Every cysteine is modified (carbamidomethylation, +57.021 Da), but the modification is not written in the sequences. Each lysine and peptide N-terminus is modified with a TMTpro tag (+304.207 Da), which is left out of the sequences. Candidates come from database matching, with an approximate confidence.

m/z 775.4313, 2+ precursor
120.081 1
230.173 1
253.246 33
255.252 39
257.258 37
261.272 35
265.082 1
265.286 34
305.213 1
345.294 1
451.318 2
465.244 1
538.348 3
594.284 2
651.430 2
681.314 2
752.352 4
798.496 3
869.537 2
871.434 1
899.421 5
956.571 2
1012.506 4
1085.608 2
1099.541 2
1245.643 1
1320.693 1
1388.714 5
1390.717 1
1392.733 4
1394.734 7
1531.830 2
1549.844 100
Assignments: 451.318 y1, 538.348 y2, 651.430 y3, 798.496 y4, 869.537 y5, 956.571 y6, 1085.608 y7, 465.244 b1, 594.284 b2, 681.314 b3, 752.352 b4, 899.421 b5, 1012.506 b6, 1099.541 b7, 1549.844 p, 120.081 imm F, 305.213 whole tag
Likeliest peptide: CESAFLSK
Confidence: 0.90
Modified residues: only the fixed ones; Chemical formula: C56[13C]14H114N12[15N]4O20S; Calculated monoisotopic mass: 1548.8467 Da; Mass error: +0.9 ppm; Bond coverage: 7 of 7

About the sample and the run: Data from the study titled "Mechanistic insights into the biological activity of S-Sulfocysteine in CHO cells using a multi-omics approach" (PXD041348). The sample analysed here came from Cricetulus griseus. The sample: run type: fraction series; strain: CHO-K1 GS; material: cells; extract: tryptic peptides, high pH reversed-phase fraction; fraction: fraction 3. The proteins were cleaved with trypsin. Run on timsTOF Pro.